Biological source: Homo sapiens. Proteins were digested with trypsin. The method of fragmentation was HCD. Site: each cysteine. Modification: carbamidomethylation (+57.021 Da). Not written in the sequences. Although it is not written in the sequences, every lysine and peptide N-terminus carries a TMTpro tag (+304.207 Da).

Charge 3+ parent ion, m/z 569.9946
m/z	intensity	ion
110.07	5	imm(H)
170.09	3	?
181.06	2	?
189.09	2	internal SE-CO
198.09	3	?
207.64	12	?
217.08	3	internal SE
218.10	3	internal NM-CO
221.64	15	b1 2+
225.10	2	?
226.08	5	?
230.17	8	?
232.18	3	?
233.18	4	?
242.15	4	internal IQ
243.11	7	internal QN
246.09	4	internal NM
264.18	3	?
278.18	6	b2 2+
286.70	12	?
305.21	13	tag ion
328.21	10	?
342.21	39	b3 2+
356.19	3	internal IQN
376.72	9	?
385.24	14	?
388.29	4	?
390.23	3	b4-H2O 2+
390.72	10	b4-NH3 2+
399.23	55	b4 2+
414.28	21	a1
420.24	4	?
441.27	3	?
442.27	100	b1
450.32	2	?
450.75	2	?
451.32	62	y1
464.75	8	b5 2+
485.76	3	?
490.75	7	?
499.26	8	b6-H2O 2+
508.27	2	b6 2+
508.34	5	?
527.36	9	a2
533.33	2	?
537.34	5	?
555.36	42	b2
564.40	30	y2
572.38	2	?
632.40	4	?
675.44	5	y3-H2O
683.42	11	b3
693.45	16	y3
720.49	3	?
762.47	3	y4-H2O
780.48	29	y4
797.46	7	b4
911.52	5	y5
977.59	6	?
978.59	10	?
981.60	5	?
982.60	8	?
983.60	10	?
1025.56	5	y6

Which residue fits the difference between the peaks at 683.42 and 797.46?
The gap equals 114.04 and corresponds to asparagine (N), which has a residue mass of 114.04.

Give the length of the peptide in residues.
9 residues in total.

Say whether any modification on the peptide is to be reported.
Negative.

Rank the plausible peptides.
HIQNMSEIK, 0.99

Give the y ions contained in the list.
y1, y2, y3, y4, y5 and y6.

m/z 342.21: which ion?
At m/z 342.21: b3 2+, corresponding to the first 3 residues (HIQ), charge 2+.